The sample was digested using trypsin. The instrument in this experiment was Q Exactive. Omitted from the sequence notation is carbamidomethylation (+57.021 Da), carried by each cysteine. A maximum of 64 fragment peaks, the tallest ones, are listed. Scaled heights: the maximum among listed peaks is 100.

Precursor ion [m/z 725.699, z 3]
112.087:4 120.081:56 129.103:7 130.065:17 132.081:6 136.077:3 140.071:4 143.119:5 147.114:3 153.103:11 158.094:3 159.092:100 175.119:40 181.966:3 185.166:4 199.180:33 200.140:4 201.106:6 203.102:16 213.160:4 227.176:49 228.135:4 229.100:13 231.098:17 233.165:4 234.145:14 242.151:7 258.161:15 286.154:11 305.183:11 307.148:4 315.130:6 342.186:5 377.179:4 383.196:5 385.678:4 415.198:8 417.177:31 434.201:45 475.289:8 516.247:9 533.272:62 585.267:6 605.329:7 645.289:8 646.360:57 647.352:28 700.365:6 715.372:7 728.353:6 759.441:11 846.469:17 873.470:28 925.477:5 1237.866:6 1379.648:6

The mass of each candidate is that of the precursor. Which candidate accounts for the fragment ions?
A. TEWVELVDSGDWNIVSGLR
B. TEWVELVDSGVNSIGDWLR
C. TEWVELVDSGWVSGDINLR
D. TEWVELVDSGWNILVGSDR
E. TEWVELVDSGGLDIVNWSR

Candidate D.

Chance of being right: 99%
Ions assigned: 175.119 [y1]; 377.179 [y3]; 434.201 [y4]; 533.272 [y5]; 646.360 [y6]; 759.441 [y7]; 231.098 [b2]; 417.177 [b3]; 516.247 [b4]; 645.289 [b5]; 158.094 [y1-NH3]; 203.102 [a2]; 185.166 [int. LV-CO]; 199.180 [int. IL-CO]; 200.140 [int. NI-CO]; 213.160 [int. LV]; 227.176 [int. IL]; 228.135 [int. NI]; 258.161 [int. WV-CO]; 286.154 [int. WV]; 415.198 [int. EWV]; 112.087 [imm R-NH3]; 159.092 [imm W]